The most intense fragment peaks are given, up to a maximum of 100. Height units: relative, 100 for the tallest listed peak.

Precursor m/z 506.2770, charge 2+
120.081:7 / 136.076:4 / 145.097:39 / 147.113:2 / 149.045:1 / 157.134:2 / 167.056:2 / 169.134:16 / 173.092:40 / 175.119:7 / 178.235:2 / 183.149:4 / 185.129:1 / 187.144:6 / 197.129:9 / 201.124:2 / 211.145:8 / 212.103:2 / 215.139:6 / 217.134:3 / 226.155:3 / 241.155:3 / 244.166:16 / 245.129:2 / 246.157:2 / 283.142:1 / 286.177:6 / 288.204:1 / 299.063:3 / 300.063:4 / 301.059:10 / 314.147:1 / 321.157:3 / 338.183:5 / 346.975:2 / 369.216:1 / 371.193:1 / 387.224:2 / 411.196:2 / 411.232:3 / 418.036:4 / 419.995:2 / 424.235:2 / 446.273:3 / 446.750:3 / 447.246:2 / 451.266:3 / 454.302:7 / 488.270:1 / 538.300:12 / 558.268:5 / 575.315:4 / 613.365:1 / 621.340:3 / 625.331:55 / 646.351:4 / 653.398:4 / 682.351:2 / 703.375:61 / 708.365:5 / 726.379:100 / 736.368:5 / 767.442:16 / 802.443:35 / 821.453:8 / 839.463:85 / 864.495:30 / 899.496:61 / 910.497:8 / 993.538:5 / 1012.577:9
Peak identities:
immonium Y 136.076
a2 145.097
int. AL-CO 157.134
b2 173.092
y1 175.119
int. AL 185.129
int. LT-CO 187.144
int. LT-H2O 197.129
int. SI 201.124
int. LT 215.139
b3 286.177
y2-NH3 321.157
y2 338.183
b4-H2O 369.216
b4 387.224
y7-H2O^2 411.232
y8-H2O^2 446.750
y8-NH3^2 447.246
y3 451.266
y4 538.300
y5 625.331
y6-H2O 708.365
y6 726.379
y7-H2O 821.453
y7 839.463
y8 910.497
Hits:
1) TALTSSIYR (prob. 99%)
Chemical formula: C44H74N12O15
Calculated mass: 1010.5397 Da
Intensity explained: 54%
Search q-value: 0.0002
From protein: ABC-type glutathione-S-conjugate transporter (LOC113497341, A0A7E5VWF1)
Protein positions: 383-391
Measured neutral mass: 1010.539 Da
Order not fixed by the main ion series: none

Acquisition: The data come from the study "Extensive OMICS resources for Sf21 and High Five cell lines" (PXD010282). Organisms in this study: Spodoptera frugiperda and Trichoplusia ni. Recorded for this sample: strain: High Five; material: cells; extract: tryptic peptides, high pH reversed-phase prefractionated; method: MaxQuant Andromeda peak list, HCD FTMS. Peptides were generated by digestion with trypsin. Where isotope peaks gave a fragment's charge, it was converted to its singly charged m/z.